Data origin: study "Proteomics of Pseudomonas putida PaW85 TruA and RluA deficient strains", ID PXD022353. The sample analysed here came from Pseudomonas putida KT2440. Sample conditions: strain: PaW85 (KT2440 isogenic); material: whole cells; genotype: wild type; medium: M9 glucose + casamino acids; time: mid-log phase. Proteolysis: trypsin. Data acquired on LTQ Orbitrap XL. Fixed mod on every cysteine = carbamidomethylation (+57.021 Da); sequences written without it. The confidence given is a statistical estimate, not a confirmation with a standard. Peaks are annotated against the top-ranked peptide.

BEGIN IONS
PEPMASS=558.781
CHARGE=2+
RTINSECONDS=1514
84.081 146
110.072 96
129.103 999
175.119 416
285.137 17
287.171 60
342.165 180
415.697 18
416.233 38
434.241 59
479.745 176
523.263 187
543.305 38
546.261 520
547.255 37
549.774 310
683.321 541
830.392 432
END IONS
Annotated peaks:
y1 +R: 175.119
y5: 546.261
y6 +H: 683.321
y6^2+: 342.165
y7 +F: 830.392
y7^2+: 415.697
y8^2+ +K: 479.745
y9^2+ +S: 523.263
b3 +ASK: 287.171
b4 +F: 434.241
b4-H2O: 416.233
precursor-H2O^2+: 549.774
internal FH: 285.137
immonium K-NH3: 84.081
immonium H: 110.072
Putative peptide: ASKFHGQADR
Match confidence: 0.99
Modified residues: none | Chemical formula: C47H73N17O15 | Explained intensity: 75% | Bonds covered: 6 of 9 | Organism: Pseudomonas putida | Precursor neutral mass: 1115.547 Da